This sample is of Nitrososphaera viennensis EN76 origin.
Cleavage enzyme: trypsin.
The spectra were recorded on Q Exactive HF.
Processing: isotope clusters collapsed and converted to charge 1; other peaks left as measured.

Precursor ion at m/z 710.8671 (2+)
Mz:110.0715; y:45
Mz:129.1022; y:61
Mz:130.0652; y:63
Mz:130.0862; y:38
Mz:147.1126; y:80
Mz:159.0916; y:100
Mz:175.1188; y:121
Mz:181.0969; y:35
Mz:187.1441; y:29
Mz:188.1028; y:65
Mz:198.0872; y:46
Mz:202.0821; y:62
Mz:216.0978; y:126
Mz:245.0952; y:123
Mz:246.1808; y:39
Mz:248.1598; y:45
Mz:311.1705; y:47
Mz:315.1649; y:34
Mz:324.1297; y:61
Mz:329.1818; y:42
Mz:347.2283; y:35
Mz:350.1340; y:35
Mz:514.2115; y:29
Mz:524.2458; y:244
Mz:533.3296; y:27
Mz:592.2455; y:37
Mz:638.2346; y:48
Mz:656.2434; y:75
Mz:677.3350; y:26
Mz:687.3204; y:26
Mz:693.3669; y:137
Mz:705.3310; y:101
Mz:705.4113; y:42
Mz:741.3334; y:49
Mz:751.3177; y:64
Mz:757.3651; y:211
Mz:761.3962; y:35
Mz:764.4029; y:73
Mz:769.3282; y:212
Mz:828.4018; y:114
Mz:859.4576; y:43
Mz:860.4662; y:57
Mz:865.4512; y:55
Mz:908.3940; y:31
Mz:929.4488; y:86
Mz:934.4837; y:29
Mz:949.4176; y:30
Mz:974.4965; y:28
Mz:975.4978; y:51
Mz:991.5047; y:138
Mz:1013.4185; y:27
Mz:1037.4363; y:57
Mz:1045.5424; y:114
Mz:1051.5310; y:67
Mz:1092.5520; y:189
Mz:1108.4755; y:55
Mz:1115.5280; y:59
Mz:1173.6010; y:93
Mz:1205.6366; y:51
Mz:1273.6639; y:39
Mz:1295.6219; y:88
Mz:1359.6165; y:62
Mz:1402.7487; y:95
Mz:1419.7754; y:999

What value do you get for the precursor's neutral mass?
Subtract 1.00728 from the m/z and multiply the result by 2: 1419.720 Da.

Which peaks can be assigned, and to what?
{"y_11": 1092.5520, "y_10": 991.5047, "b_2": 216.0978, "y_1": 147.1126, "a_2": 188.1028, "y_1-H2O": 129.1022, "y_12": 1205.6366, "b_3-H2O": 311.1705, "b_2-H2O": 198.0872, "y_2": 248.1598, "y_7": 705.4113, "b_3": 329.1818, "y_1-NH3": 130.0862, "y_3": 347.2283, "y_9": 934.4837, "y_5": 533.3296}

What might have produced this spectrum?
NTLTGNDTASVVTK (0.99)